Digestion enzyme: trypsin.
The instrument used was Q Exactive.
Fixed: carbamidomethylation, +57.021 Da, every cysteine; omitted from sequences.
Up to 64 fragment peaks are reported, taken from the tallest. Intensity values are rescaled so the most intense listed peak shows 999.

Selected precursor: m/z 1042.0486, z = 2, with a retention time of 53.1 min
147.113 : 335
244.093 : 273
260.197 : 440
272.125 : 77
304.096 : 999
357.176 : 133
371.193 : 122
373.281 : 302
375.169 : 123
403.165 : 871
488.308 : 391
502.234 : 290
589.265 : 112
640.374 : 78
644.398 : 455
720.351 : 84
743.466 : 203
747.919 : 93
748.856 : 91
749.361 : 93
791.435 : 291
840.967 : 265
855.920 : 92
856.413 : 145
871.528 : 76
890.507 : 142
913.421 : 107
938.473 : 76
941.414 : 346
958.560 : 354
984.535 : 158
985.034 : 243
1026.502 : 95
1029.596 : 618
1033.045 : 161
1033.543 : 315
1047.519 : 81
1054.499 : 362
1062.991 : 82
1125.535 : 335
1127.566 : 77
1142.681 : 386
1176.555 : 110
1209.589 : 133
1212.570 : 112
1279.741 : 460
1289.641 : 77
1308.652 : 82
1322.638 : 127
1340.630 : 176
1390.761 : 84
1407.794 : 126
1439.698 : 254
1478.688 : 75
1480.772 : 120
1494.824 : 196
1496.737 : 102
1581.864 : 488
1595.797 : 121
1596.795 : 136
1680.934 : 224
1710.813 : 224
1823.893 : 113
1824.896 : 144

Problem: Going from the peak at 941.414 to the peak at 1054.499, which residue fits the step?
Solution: Gap 113.085: leucine or isoleucine (L/I), residue mass 113.084.

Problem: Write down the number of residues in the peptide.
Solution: Residue count: 20.

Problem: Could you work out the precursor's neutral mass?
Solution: It comes to 2082.083 Da, via (m/z − 1.00728) × 2.

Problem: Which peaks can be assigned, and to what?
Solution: 147.11 y1+ +K | 260.20 y2+ +L | 373.28 y3+ +I | 488.31 y4+ +D | 644.40 y6+ +GV | 743.47 y7+ +V | 871.53 y8+ +Q | 958.56 y9+ +S | 1029.60 y10+ +A | 1142.68 y11+ +L | 1279.74 y12+ +H | 640.37 y12++ | 1407.79 y13+ +Q | 1494.82 y14+ +S | 747.92 y14++ | 1581.86 y15+ +S | 791.44 y15++ | 1680.93 y16+ +V | 840.97 y16++ | 890.51 y17++ +V | 984.54 y19++ +GM | 304.10 b3+ +N[Deamidated]GM | 403.17 b4+ +V | 502.23 b5+ +V | 589.27 b6+ +S | 941.41 b9+ +SQH | 1054.50 b10+ +L | 1125.54 b11+ +A | 1212.57 b12+ +S | 1340.63 b13+ +Q | 1439.70 b14+ +V | 720.35 b14++ | 748.86 b15++ +G | 1595.80 b16+ +V | 1710.81 b17+ +D | 1823.89 b18+ +I | 1390.76 y13-NH3+ | 375.17 a4+ | 913.42 a9+ | 1026.50 a10+ | 1033.05 p-H2O++ | 1033.54 p-NH3++ | 272.13 GVD internal | 371.19 VGVD internal | 749.36 b15++ isotope | 985.03 y19++ isotope | 1596.80 b16+ isotope | 1824.90 b18+ isotope

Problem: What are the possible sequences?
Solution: {"N[Deamidated]GMVVSSQHLASQVGVDILK": "99%"}

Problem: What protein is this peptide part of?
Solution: Glutathione hydrolase proenzyme (ggt, A0A6L9JMZ4), residues 32 to 51.

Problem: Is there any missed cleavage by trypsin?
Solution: None present.